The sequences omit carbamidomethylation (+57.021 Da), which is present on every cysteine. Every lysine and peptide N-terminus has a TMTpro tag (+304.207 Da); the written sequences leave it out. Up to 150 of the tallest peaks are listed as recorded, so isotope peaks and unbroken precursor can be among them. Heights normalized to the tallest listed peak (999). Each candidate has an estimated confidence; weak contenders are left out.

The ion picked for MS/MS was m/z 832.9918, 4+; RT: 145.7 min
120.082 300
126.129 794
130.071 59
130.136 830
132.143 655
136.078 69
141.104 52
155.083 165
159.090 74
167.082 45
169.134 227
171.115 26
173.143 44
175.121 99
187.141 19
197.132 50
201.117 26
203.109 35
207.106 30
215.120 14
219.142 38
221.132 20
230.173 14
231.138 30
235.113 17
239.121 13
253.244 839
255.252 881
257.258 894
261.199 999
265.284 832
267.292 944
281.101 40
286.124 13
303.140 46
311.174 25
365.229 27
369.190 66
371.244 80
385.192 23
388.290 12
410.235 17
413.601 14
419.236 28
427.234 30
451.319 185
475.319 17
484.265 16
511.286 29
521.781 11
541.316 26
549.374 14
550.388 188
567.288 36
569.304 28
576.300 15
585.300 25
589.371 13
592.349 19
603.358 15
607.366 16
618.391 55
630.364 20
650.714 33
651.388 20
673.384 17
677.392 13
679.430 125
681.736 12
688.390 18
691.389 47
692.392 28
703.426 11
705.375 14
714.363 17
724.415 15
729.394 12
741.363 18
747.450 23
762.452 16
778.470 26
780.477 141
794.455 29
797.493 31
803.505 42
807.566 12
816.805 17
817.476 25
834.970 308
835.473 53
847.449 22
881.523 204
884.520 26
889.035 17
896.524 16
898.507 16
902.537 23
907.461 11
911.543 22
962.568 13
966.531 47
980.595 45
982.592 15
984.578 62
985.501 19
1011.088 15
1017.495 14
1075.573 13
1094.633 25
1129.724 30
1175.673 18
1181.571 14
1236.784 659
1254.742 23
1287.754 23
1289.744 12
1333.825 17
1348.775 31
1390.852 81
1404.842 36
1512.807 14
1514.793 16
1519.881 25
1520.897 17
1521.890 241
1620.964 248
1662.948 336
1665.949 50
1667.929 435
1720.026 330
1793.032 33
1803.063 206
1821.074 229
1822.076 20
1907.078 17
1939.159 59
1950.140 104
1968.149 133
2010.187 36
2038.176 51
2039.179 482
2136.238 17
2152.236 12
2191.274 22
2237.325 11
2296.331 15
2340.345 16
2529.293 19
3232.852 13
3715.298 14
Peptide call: ETGVLKPGMVVTFAPVNVTTEVK
ID confidence: almost certain, 99%
Lower-ranked matches: none
Mods: only the fixed ones
Theoretical neutral mass: 3327.9298 Da
Precursor mass error: +2.5 ppm
Share of listed intensity explained: 40%
Backbone bonds with an ion: 18 of 22
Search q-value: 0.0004
Measured neutral mass: 3327.938 Da
Assignments: reporter ion = 130.136; reporter ion = 126.129; b(6)+ = 1236.784; reporter ion = 132.143; b(14)+ = 2039.179; b(11)+ = 1720.026; imm(F) = 120.082; b(10)+ = 1620.964; b(9)+ = 1521.890; b(12)+ = 1821.074; b(12)-H2O+ = 1803.063; y(5)+ = 881.523; y(2)+ = 550.388; y(1)+ = 451.319; y(4)+ = 780.477; b(13)+ = 1968.149; y(3)+ = 679.430; b(13)-H2O+ = 1950.140; b(8)+ = 1390.852; b(13)++ = 984.578; b(4)+ = 691.389; y(6)+ = 980.595; internal PVNVT = 511.286; b(4)+ isotope = 692.392; y(7)+ = 1094.633; internal PGMV = 385.192; b(12)-NH3++ = 902.537; b(12)+ isotope = 1822.076; b(7)+ = 1333.825; b(15)+ = 2136.238; b(4)-H2O+ = 673.384; b(14)-H2O++ = 1011.088; internal PGM = 286.124

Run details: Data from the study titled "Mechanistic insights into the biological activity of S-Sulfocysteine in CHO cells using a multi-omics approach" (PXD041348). Organism(s): Cricetulus griseus. Cleavage enzyme: trypsin. Data acquired on timsTOF Pro.